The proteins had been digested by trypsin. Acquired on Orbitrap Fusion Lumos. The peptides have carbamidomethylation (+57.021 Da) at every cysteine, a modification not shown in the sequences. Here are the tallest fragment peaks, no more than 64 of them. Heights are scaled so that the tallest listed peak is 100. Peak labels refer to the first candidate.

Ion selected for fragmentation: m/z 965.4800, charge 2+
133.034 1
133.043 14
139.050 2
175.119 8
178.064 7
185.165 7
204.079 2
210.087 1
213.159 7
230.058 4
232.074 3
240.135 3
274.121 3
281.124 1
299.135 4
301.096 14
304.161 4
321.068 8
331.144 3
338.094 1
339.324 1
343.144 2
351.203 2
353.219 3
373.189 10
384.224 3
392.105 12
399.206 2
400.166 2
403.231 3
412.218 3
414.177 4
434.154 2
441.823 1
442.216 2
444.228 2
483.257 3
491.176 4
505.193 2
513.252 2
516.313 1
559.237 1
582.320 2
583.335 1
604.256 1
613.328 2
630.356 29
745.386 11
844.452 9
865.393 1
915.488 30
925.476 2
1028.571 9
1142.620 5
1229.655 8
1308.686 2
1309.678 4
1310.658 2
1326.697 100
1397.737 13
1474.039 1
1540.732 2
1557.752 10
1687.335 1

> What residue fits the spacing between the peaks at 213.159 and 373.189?
A residue mass of 160.031, that of cysteine (C) with carbamidomethylation, matches the observed gap of 160.030.

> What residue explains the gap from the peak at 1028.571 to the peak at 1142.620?
Subtraction gives 114.049, which matches the residue mass of asparagine (N) (114.043).

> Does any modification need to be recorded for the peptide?
No, none to report.

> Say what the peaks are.
175.119 y1 +R
304.161 y2 +E
403.231 y3 +V
516.313 y4 +L
630.356 y5 +N
745.386 y6 +D
844.452 y7 +V
915.488 y8 +A
1028.571 y9 +I
1142.620 y10 +N
1229.655 y11 +S
1326.697 y12 +P
1397.737 y13 +A
1557.752 y14 +C
213.159 b2 +VL
373.189 b3 +C
604.256 b5 +CA
613.328 y5-NH3
1308.686 y12-H2O
1309.678 y12-NH3
1540.732 y14-NH3
185.165 a2
204.079 int CA-CO
232.074 int CA
274.121 int LC
281.124 int PSN-H2O
299.135 int PSN
321.068 int CC
392.105 int CCA
412.218 int PSNI
434.154 int LCC
483.257 int PSNIA
505.193 int LCCA
582.320 int PSNIAV
133.043 immonium C(cam)

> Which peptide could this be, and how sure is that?
VLCCAPSNIAVDNLVER
Assignment confidence: 0.99
Other possibilities: none

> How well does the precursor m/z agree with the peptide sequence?
Error in ppm: +0.3 (calculated m/z 965.4797).